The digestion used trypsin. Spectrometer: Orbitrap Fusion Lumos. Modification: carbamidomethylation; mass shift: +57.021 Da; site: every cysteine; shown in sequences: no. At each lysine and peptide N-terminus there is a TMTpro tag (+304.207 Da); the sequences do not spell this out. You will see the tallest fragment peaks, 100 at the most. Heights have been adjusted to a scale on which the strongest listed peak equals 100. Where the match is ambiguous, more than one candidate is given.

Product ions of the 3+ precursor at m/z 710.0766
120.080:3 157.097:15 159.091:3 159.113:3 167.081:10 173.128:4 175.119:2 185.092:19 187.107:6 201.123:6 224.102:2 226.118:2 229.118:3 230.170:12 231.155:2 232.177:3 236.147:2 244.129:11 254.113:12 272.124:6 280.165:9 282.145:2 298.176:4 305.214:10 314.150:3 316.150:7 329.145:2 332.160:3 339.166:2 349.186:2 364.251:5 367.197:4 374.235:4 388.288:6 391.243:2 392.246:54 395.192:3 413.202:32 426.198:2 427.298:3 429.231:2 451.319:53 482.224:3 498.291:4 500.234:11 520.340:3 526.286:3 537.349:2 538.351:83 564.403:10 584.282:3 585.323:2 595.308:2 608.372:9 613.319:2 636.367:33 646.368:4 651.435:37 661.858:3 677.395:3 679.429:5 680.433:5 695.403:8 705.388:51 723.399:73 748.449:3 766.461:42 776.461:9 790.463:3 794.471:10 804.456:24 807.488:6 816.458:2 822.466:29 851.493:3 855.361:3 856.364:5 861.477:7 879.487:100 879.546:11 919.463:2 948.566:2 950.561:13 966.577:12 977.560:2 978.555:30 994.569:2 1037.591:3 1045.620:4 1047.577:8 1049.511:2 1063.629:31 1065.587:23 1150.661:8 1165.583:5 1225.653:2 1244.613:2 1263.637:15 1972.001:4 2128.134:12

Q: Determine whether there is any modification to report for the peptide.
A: None to report.

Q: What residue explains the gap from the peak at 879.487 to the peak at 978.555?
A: Subtraction gives 99.068, which matches the residue mass of valine (V) (99.068).

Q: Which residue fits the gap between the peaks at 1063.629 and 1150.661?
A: The gap is 87.032, which matches serine (S), residue mass 87.032.

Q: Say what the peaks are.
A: 451.319 = y1 | 538.351 = y2 | 651.435 = y3 | 766.461 = y4 | 879.546 = y5 | 966.577 = y6 | 1063.629 = y7 | 1150.661 = y8 | 498.291 = y12+++ | 392.246 = b1 | 636.367 = b3 | 723.399 = b4 | 822.466 = b5 | 879.487 = b6 | 978.555 = b7 | 1065.587 = b8 | 520.340 = y2-H2O | 748.449 = y4-H2O | 948.566 = y6-H2O | 1045.620 = y7-H2O | 705.388 = b4-H2O | 804.456 = b5-H2O | 861.477 = b6-H2O | 1047.577 = b8-H2O | 364.251 = a1 | 608.372 = a3 | 695.403 = a4 | 794.471 = a5 | 851.493 = a6 | 950.561 = a7 | 1037.591 = a8 | 157.097 = internal VG | 159.113 = internal SV-CO | 167.081 = internal SP-H2O | 173.128 = internal SL-CO | 185.092 = internal SP | 187.107 = internal SV | 201.123 = internal SL | 226.118 = internal SVG-H2O | 229.118 = internal LD | 244.129 = internal SVG | 254.113 = internal SPS-H2O | 272.124 = internal SPS | 280.165 = internal PSL-H2O | 298.176 = internal PSL | 314.150 = internal PFS-H2O | 316.150 = internal SLD | 332.160 = internal PFS | 413.202 = internal PSLD | 429.231 = internal SLDL | 526.286 = internal PSLDL | 613.319 = internal PSLDLS | 120.080 = imm. F | 305.214 = tag ion

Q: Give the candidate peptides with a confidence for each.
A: SPFSVGVSPSLDLSK 0.99